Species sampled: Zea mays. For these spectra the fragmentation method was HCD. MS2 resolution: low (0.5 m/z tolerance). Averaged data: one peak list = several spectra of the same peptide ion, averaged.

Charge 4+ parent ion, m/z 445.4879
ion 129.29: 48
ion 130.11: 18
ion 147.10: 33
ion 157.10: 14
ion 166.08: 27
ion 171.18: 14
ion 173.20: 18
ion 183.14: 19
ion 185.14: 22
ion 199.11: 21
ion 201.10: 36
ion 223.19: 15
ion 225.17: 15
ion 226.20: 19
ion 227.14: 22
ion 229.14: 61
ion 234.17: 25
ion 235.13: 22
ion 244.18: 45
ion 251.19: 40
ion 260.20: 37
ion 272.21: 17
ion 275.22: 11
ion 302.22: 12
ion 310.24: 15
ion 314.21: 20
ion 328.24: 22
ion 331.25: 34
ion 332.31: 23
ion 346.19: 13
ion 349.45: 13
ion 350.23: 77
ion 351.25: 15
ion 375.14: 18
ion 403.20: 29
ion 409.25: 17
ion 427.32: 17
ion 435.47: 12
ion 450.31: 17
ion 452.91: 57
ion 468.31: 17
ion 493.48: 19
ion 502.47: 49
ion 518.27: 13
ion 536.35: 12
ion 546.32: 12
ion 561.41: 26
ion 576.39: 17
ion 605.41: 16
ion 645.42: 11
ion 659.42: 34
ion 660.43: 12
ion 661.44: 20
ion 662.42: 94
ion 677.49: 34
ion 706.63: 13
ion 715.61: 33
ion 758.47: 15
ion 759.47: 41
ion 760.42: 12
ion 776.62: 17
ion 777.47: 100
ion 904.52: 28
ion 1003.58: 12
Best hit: VIHPETVVGNQHHSPK
Reliability: near certain
Could also be: nothing close
Modifications: none; Formula: C78H123N25O23; Explained intensity: 38%; Order not shown by the fragments: V1-H3, P4-E5, G9-Q11
Fragment annotation:
mz,ion
147.10,y1
244.18,y2
331.25,y3
468.31,y4
605.41,y5
904.52,y8
452.91,y8(2+)
1003.58,y9
502.47,y9(2+)
715.61,y13(2+)
350.23,b3
576.39,b5
677.49,b6
226.20,y2-H2O
227.14,y2-NH3
314.21,y3-NH3
450.31,y4-H2O
659.42,b6-H2O
758.47,b7-H2O
185.14,a2
351.25,b3 iso1
660.43,b6-H2O iso1